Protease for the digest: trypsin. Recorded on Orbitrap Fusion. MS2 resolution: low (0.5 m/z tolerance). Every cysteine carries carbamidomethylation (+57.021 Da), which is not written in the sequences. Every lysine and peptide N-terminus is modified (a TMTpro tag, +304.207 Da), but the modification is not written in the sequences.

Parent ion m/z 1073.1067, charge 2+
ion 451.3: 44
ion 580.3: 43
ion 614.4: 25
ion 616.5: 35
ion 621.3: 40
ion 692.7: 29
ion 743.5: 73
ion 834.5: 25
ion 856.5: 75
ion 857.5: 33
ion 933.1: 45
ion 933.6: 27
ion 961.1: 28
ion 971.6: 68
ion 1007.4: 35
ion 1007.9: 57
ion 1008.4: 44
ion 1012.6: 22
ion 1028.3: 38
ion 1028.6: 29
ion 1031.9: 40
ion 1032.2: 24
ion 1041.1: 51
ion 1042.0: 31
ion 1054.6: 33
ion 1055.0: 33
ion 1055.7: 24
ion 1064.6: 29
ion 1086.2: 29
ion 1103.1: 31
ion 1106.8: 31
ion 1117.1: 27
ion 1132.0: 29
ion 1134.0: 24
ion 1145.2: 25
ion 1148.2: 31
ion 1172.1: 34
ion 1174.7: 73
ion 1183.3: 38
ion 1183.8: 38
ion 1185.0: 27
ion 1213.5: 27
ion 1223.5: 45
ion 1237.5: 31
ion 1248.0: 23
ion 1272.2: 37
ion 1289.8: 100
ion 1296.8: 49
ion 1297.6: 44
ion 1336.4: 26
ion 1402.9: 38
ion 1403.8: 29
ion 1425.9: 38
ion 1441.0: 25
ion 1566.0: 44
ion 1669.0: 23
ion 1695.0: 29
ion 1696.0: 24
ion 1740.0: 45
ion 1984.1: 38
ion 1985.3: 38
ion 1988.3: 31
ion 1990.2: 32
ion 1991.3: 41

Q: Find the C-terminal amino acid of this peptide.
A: Lysine [K].

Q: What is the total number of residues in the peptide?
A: Length: 14 residues.

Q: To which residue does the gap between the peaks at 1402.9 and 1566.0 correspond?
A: A residue mass of 163.1, that of tyrosine (Y), matches the observed gap of 163.1.

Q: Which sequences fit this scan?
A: TASGVNQLVDIYEK (prob. 99%)

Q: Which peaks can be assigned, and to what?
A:
451.3	y(1)
580.3	y(2)
621.3	b(4)
743.5	y(3)
834.5	b(6)
856.5	y(4)
857.5	y(4) iso1
971.6	y(5)
1174.7	b(9)
1183.8	y(7)
1289.8	b(10)
1402.9	b(11)
1403.8	b(11) iso1
1425.9	y(9)
1566.0	b(12)
1669.0	y(12)
1695.0	b(13)
1696.0	b(13) iso1
1740.0	y(13)

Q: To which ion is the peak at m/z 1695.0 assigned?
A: The signal at m/z 1695.0 corresponds to b(13), namely the first 13 residues (TASGVNQLVDIYE), charge 1+.

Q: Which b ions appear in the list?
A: b4, b6, b9, b10, b11, b12 and b13.